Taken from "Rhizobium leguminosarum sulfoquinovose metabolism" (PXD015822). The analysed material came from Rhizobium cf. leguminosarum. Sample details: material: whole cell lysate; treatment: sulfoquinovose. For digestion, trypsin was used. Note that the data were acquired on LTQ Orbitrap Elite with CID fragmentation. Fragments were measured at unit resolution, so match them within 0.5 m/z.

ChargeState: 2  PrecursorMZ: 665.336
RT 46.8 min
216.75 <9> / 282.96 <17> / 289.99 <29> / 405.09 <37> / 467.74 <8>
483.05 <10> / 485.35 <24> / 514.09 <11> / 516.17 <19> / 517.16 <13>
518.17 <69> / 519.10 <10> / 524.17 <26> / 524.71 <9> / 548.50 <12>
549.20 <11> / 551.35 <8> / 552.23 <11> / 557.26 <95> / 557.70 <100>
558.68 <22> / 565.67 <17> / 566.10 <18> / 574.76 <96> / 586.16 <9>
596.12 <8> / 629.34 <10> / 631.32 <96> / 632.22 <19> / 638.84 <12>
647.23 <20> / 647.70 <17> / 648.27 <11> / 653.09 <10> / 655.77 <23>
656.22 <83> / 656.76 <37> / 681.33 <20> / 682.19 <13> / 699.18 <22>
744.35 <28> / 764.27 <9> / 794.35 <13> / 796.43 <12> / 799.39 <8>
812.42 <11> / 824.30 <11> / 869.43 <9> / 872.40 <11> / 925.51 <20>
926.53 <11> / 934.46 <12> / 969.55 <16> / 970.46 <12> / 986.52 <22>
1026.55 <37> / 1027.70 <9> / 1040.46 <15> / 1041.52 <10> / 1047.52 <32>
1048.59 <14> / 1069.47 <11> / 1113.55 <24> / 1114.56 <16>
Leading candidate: SESGPQIIIDDR
Chance of being right: 99%
Theoretical neutral mass: 1328.6572 Da | Matched intensity: 51% | Cleavages seen: 9 of 11 | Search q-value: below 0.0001 | Order taken from the database: S1-E2, D11-R12
Assigned peaks: y2 (289.99) | y3 (405.09) | y8 2+ (485.35) | y4 (518.17) | y4 M+1 (519.10) | y10 2+ (557.70) | b6 (586.16) | y5 (631.32) | y5 M+1 (632.22) | precursor-H2O 2+ (656.22) | b7-H2O (681.33) | b7 (699.18) | y6 (744.35) | b8-H2O (794.35) | b8 (812.42) | y7 (872.40) | b9 (925.51) | b9 M+1 (926.53) | y8 (969.55) | y8 M+1 (970.46) | y9 (1026.55) | y9 M+1 (1027.70) | b10 (1040.46) | b10 M+1 (1041.52) | y10 (1113.55) | y10 M+1 (1114.56)